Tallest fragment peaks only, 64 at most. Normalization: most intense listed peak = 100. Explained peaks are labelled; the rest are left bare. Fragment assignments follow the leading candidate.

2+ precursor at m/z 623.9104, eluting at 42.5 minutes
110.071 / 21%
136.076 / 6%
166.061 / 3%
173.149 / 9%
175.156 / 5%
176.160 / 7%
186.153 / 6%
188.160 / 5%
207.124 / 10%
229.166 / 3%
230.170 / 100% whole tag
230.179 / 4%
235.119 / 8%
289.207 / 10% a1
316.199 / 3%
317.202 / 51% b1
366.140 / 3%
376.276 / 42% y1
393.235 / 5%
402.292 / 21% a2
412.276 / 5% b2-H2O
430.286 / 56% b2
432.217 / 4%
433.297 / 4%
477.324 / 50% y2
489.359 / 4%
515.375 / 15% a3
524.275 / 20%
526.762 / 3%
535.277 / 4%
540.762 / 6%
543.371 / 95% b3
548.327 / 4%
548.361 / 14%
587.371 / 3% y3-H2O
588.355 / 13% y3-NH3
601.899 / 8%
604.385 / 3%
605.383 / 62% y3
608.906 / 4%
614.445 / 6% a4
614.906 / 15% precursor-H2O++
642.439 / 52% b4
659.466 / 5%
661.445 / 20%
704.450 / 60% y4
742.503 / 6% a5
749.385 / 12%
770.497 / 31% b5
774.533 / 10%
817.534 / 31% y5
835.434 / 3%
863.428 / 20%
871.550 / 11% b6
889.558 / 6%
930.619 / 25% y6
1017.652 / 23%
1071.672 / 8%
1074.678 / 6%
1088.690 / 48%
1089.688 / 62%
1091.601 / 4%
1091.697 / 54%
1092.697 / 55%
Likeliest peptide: (+229.16)-SLLVQTK(+229.16)
Confidence: 99%
Modified residues: a TMT 6/10/11-plex tag on the N-terminus and a TMT 6/10/11-plex tag on K7; Molecular formula: C51[13C]8H105N11[15N]2O15; Theoretical neutral mass: 1245.8062 Da; Precursor mass error: +0.0 ppm; Explained intensity: 60%; Cleavages seen: 6 of 6; Measured neutral mass: 1245.806 Da

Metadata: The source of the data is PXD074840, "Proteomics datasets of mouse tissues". The sample under study is from Mus musculus. Sample details: strain: C57BL/6N; sex: male and female mixed in TMT set. The proteins were cleaved with trypsin. MS/MS on Orbitrap Exploris 240, fragmentation by HCD.